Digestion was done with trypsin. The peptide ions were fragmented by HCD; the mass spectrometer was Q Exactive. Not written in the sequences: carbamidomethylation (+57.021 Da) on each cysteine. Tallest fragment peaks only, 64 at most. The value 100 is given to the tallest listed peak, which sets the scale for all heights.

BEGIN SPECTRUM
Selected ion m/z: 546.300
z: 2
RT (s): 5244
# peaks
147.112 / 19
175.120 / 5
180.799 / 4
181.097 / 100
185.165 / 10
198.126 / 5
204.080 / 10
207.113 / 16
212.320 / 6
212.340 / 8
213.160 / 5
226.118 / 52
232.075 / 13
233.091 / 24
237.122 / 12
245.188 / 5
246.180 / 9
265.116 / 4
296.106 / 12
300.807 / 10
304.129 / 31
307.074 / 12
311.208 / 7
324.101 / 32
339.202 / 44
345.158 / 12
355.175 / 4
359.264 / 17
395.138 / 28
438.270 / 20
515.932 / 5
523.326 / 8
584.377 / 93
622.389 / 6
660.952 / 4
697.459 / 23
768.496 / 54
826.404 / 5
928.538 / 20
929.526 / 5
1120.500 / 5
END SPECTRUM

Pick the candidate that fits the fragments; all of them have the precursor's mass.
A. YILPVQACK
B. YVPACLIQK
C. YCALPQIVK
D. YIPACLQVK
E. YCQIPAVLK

The answer is C. b and y ions matched in the spectrum: 2 for A, 2 for B, 8 for C, 3 for D and 5 for E.

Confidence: near certain
What each peak is: {"y1": 147.112, "y2": 246.180, "a2": 296.106, "b2": 324.101, "LPQ internal": 339.202, "CAL internal": 345.158, "y3": 359.264, "b3": 395.138, "PQIV internal": 438.270, "y5": 584.377, "y6": 697.459, "y7": 768.496}